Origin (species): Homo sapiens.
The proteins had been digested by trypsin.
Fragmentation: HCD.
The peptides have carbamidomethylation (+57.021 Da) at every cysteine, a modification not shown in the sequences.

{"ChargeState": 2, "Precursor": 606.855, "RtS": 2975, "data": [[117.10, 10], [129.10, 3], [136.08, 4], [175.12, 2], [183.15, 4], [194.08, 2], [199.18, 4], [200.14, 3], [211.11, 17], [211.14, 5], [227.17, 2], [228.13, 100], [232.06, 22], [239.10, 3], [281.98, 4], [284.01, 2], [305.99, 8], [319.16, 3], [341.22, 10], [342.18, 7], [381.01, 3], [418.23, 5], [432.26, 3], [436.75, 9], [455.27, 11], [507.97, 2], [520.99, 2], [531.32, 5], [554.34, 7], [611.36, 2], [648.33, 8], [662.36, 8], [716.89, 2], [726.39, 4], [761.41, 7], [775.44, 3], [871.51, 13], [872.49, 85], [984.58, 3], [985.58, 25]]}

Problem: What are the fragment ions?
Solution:
- 319.16: y3+ +GN(+0.98)K
- 418.23: y4+ +V
- 531.32: y5+ +L
- 662.36: y6+ +M
- 775.44: y7+ +I
- 872.49: y8+ +P
- 436.75: y8++
- 985.58: y9+ +I
- 228.13: b2+ +VQ
- 341.22: b3+ +I
- 129.10: y1-H2O+
- 211.11: b2-NH3+
- 200.14: a2+
- 183.15: IP-CO internal
- 211.14: IP internal
- 342.18: PIM internal
- 455.27: IPIM internal
- 554.34: PIMLV internal
- 611.36: PIMLVG internal

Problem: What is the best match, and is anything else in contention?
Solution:
1) VQIPIMLVGN(+0.98)K - 99%

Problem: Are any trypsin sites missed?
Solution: It has none.

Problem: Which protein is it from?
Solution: GTP-binding protein Rheb (RHEB, Q15382), residues 110 to 120.

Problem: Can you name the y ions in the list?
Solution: y3, y4, y5, y6, y7, y8 and y9.